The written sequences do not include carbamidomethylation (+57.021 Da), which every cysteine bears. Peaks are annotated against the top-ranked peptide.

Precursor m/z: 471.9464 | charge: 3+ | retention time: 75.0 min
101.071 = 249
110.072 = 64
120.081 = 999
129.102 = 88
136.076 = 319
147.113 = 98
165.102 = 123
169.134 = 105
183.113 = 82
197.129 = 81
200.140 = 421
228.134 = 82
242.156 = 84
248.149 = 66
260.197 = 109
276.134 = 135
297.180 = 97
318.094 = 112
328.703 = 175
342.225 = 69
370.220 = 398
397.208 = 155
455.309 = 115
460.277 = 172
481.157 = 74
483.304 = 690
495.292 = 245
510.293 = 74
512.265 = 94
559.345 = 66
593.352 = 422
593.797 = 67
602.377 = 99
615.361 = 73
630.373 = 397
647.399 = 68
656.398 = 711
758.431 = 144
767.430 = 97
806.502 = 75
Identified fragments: 147.113 y1, 260.197 y2, 460.277 y4, 559.345 y5, 656.398 y6, 328.703 y6++, 370.220 b3, 483.304 b4, 242.156 b4++, 630.373 b5, 758.431 b6, 129.102 y1-H2O, 767.430 y7-NH3, 342.225 a3, 455.309 a4, 602.377 a5, 169.134 int PV-CO, 197.129 int PV, 276.134 int FQ, 397.208 int PVAE, 510.293 int PVAEL, 101.071 imm. Q, 120.081 imm. F
Leading candidate: RNVIFQPVAELK
Confidence: 90%
Other contenders: none in contention
Mods: none; Formula: C65H108N18O17; Calculated monoisotopic mass: 1412.8140 Da; Error: +2.4 ppm; Precursor neutral mass: 1412.817 Da

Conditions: Sample from Homo sapiens. The sample: material: cells; strain: 143B.TK- and its rho0 derivative (mixed); method: SILAC labelling, Q Exactive; silac mix: rho0 cells versus parental 143B.TK- cells. The protease used was trypsin. Fragmentation mode: HCD.